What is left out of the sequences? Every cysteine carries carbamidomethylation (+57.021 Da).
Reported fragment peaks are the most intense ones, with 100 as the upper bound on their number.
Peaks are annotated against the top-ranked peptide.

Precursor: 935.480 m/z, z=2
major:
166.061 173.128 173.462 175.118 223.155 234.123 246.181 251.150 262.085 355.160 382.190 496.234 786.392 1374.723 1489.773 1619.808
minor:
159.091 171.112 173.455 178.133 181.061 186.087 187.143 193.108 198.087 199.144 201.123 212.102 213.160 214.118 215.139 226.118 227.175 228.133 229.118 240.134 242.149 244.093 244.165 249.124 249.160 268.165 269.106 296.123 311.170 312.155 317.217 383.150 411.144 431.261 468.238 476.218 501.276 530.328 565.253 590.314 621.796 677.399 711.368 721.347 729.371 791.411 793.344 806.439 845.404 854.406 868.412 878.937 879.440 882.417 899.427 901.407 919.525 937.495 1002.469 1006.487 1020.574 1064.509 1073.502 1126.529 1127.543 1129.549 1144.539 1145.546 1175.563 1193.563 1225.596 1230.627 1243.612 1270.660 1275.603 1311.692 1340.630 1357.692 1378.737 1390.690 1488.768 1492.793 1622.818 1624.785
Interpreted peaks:
* 246.18 = y2
* 317.22 = y3
* 431.26 = y4
* 530.33 = y5
* 677.40 = y6
* 806.44 = y7
* 919.53 = y8
* 1020.57 = y9
* 1374.72 = y12
* 1488.77 = y13
* 1619.81 = y14
* 878.94 = y15++
* 251.15 = b2
* 382.19 = b3
* 496.23 = b4
* 476.22 = b8++
* 1064.51 = b9
* 1193.56 = b10
* 1340.63 = b11
* 1624.79 = b14
* 1357.69 = y12-NH3
* 223.16 = a2
* 468.24 = a4
* 355.16 = PEQ internal
* 383.15 = HMN internal
* 879.44 = y15++ 13C
* 1489.77 = y13 13C
Top candidate: LHMNPEQTIEFVNAVK
Assignment confidence: 99%
Modifications: none
Molecular formula: C83H132N22O25S
Neutral mass: 1868.945 Da
Order not shown by the fragments: P5-Q7, V15-K16

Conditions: The proteins had been digested by trypsin. Spectra were acquired by HCD fragmentation; the instrument was Orbitrap Fusion.